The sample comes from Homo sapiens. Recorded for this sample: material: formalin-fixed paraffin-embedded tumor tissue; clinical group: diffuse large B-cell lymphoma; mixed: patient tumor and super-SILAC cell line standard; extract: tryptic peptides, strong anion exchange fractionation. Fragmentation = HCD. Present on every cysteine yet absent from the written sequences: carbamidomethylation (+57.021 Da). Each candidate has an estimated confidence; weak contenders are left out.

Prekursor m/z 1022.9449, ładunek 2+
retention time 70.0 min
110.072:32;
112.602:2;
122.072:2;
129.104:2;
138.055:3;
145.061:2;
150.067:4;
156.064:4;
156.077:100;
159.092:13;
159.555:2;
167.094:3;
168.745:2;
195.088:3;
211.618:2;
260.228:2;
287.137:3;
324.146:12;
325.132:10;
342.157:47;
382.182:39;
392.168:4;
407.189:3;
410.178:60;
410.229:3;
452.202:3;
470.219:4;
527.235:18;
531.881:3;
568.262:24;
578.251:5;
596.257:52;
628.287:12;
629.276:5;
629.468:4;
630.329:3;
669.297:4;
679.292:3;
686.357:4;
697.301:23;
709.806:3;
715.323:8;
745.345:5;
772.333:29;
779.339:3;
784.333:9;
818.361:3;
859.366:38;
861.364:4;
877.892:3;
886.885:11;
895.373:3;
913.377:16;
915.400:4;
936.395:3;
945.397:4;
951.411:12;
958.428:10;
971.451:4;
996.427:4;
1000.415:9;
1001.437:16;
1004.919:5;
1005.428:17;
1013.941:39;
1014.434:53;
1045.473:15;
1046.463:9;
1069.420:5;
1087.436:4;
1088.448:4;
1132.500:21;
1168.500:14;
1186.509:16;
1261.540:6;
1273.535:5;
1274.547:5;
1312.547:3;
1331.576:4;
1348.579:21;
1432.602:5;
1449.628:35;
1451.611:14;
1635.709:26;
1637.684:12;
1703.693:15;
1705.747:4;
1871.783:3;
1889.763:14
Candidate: GSAGHWTSESSVSGSTGQWH (99%)
Elemental formula: C86H121N27O32
Precursor error: +4.0 ppm
Cleavages seen: 18 of 19
Observed mass: 2043.875 Da
Residues the ladder does not order: G1-S2
Explained peaks: y1 (156.077); y2 (342.157); y3 (470.219); y4 (527.235); y5 (628.287); y6 (715.323); y7 (772.333); y8 (859.366); y9 (958.428); y10 (1045.473); y11 (1132.500); y12 (1261.540); y13 (1348.579); y14 (1449.628); y15 (1635.709); y15^2 (818.361); y16^2 (886.885); y17^2 (915.400); b2 (145.061); b5 (410.178); b6 (596.257); b7 (697.301); b8 (784.333); b9 (913.377); b10 (1000.415); b11 (1087.436); b12 (1186.509); b13 (1273.535); b18 (1703.693); b19^2 (945.397); y2-H2O (324.146); y3-H2O (452.202); y13-NH3 (1331.576); y14-NH3 (1432.602); y16-H2O^2 (877.892); b5-H2O (392.168); b6-H2O (578.251); b7-H2O (679.292); b9-H2O (895.373); b11-H2O (1069.420); b12-H2O (1168.500); b14-H2O (1312.547); b17-H2O^2 (779.339); b19-H2O (1871.783); b19-H2O^2 (936.395); a5 (382.182); a6 (568.262); prec-H2O^2 (1013.941); prec-NH3^2 (1014.434); internal-GH-CO (167.094); internal-GH (195.088); internal-TGQ (287.137); imm. H (110.072); imm. W (159.092); b11 M+1 (1088.448); b13 M+1 (1274.547)